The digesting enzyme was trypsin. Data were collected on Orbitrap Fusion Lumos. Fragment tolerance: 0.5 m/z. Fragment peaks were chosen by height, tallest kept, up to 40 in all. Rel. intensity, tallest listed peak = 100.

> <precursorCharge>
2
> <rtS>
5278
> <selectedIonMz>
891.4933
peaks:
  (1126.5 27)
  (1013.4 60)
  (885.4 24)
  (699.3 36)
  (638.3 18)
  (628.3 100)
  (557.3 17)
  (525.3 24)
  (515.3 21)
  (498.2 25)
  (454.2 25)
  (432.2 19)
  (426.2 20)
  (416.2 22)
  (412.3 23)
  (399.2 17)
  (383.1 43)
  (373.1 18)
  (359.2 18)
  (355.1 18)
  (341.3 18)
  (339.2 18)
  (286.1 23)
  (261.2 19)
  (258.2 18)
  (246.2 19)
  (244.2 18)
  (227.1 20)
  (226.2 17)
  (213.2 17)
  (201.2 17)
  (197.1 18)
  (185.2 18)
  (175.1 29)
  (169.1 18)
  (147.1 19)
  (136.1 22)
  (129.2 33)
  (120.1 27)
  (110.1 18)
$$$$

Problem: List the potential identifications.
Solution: VGTDGILLGAWAPVADVK
Confidence in the match: 0.99

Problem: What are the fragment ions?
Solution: 147.1 = y1 | 246.2 = y2 | 432.2 = y4 | 628.3 = y6 | 699.3 = y7 | 885.4 = y8 | 1013.4 = y10 | 1126.5 = y11 | 258.2 = b3 | 373.1 = b4 | 355.1 = b4-18 | 525.3 = b6-18 | 638.3 = b7-18 | 129.2 = a2 or y1-18

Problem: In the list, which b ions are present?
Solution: b3 and b4.